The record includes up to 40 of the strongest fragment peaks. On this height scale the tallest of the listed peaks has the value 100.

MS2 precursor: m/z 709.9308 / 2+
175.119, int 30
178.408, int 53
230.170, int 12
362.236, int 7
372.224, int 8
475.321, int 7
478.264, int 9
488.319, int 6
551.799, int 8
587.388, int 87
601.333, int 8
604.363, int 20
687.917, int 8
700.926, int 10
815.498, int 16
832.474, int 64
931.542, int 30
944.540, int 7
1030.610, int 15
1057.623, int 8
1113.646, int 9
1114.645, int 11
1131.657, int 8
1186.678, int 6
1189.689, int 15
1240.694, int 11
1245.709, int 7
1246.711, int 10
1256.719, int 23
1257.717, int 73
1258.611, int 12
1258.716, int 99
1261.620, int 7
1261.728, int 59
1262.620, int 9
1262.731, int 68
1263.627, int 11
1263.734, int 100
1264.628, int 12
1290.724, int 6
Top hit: [TMTpro]-GLELDVVTIR (confidence 0.99)
Modified residues: a TMTpro tag on the N-terminus; Monoisotopic mass: 1417.8465 Da; Precursor error: +0.4 ppm; Bond coverage: 8 of 9; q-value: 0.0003; Organism: Homo sapiens
Matched peaks: y(1) (175.119); b(1) (362.236); y(3)-NH3 (372.224); b(2) (475.321); y(4) (488.319); y(5) (587.388); b(3) (604.363); parent-H2O^2 (700.926); y(7) (815.498); b(5) (832.474); b(6) (931.542); y(8) (944.540); b(7) (1030.610); y(9) (1057.623); b(8)-H2O (1113.646); b(8)-H2O+i (1114.645); b(8) (1131.657)

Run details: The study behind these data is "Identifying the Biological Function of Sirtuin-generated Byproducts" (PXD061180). The sample under study is from Homo sapiens. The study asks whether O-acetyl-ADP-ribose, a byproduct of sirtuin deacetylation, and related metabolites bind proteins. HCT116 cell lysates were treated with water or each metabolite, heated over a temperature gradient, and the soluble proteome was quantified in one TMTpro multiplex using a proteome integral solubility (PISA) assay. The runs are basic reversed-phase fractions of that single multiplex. The sample: strain: HCT116; material: cell lysate; extract: soluble fraction after 48-58 °C heat gradient; multiplexed treatments: water control, O-acetyl-ADP-ribose, ADP-ribose, nicotinamide, NAD, AMP (1 mM each). The digesting enzyme was trypsin. Instrument: Orbitrap Fusion Lumos (fragmentation by HCD).